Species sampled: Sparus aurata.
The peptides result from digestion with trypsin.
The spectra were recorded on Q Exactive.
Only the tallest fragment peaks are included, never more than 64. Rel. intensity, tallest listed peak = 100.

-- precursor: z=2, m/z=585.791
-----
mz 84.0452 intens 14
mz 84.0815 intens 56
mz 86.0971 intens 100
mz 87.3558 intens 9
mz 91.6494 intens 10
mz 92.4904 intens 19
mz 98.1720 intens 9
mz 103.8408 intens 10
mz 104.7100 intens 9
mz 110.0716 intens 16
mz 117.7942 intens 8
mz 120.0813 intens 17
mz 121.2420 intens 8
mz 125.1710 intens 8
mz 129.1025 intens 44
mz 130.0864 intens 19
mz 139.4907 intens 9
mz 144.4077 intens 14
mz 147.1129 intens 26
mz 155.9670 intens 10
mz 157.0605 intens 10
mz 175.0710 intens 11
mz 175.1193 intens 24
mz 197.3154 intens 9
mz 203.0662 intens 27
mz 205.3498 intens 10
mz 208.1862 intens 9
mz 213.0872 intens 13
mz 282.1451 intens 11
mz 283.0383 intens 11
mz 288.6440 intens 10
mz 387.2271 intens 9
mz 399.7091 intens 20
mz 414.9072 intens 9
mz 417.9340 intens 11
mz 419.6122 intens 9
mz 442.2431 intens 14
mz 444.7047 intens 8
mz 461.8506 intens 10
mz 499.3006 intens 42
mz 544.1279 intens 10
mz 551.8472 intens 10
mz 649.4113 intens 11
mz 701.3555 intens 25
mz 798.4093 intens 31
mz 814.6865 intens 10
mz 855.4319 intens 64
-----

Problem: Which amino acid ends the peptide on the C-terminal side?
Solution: That is arginine (R).

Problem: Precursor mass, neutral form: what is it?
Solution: Applying (m/z − 1.00728) × 2 yields 1169.567 Da.

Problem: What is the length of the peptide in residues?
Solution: Residue count: 11.

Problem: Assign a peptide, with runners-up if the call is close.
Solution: SDLGPDSPQVR, firm

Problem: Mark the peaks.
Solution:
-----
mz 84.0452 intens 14 [imm Q-NH3]
mz 84.0815 intens 56 [?]
mz 86.0971 intens 100 [imm L/I]
mz 87.3558 intens 9 [?]
mz 91.6494 intens 10 [?]
mz 92.4904 intens 19 [?]
mz 98.1720 intens 9 [?]
mz 103.8408 intens 10 [?]
mz 104.7100 intens 9 [?]
mz 110.0716 intens 16 [?]
mz 117.7942 intens 8 [?]
mz 120.0813 intens 17 [?]
mz 121.2420 intens 8 [?]
mz 125.1710 intens 8 [?]
mz 129.1025 intens 44 [?]
mz 130.0864 intens 19 [?]
mz 139.4907 intens 9 [?]
mz 144.4077 intens 14 [?]
mz 147.1129 intens 26 [?]
mz 155.9670 intens 10 [?]
mz 157.0605 intens 10 [?]
mz 175.0710 intens 11 [a2]
mz 175.1193 intens 24 [y1]
mz 197.3154 intens 9 [?]
mz 203.0662 intens 27 [b2]
mz 205.3498 intens 10 [?]
mz 208.1862 intens 9 [?]
mz 213.0872 intens 13 [PD internal]
mz 282.1451 intens 11 [?]
mz 283.0383 intens 11 [?]
mz 288.6440 intens 10 [?]
mz 387.2271 intens 9 [?]
mz 399.7091 intens 20 [y7 2+]
mz 414.9072 intens 9 [?]
mz 417.9340 intens 11 [?]
mz 419.6122 intens 9 [?]
mz 442.2431 intens 14 [?]
mz 444.7047 intens 8 [?]
mz 461.8506 intens 10 [?]
mz 499.3006 intens 42 [y4]
mz 544.1279 intens 10 [?]
mz 551.8472 intens 10 [?]
mz 649.4113 intens 11 [?]
mz 701.3555 intens 25 [y6]
mz 798.4093 intens 31 [y7]
mz 814.6865 intens 10 [?]
mz 855.4319 intens 64 [y8]
-----